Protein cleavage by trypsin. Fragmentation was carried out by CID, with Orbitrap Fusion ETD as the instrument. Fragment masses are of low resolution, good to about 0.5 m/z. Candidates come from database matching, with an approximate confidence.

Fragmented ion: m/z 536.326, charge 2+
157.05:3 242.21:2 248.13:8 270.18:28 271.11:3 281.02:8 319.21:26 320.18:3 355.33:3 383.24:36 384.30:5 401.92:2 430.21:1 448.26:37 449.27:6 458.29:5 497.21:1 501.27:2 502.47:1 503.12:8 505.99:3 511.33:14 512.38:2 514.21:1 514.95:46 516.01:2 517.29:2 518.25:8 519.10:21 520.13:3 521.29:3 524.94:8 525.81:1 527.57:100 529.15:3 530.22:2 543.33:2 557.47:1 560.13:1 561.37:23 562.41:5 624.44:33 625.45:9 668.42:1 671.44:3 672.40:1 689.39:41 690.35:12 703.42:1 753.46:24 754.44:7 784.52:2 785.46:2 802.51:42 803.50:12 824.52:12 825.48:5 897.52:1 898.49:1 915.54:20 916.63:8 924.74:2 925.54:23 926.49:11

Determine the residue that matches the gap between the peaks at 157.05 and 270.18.
That is a gap of 113.13, so it matches leucine or isoleucine (L/I) (residue mass 113.08).

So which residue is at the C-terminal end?
That is lysine (K).

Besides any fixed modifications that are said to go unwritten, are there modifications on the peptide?
Yes. Modification list: carbamylation on the N-terminus.

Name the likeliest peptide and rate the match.
(+43.01)-LLLQLEATK (90%)

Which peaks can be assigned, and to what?
m/z 157.05: b1
m/z 242.21: a2
m/z 248.13: y2
m/z 270.18: b2
m/z 319.21: y3
m/z 355.33: a3
m/z 383.24: b3
m/z 384.30: b3 M+1
m/z 401.92: y7 2+
m/z 448.26: y4
m/z 449.27: y4 M+1
m/z 458.29: y8 2+
m/z 511.33: b4
m/z 512.38: b4 M+1
m/z 527.57: prec-H2O 2+
m/z 561.37: y5
m/z 562.41: y5 M+1
m/z 624.44: b5
m/z 625.45: b5 M+1
m/z 671.44: y6-H2O
m/z 689.39: y6
m/z 690.35: y6 M+1
m/z 753.46: b6
m/z 754.44: b6 M+1
m/z 802.51: y7
m/z 803.50: y7 M+1
m/z 824.52: b7
m/z 825.48: b7 M+1
m/z 915.54: y8
m/z 916.63: y8 M+1
m/z 925.54: b8
m/z 926.49: b8 M+1

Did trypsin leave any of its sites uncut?
None were missed.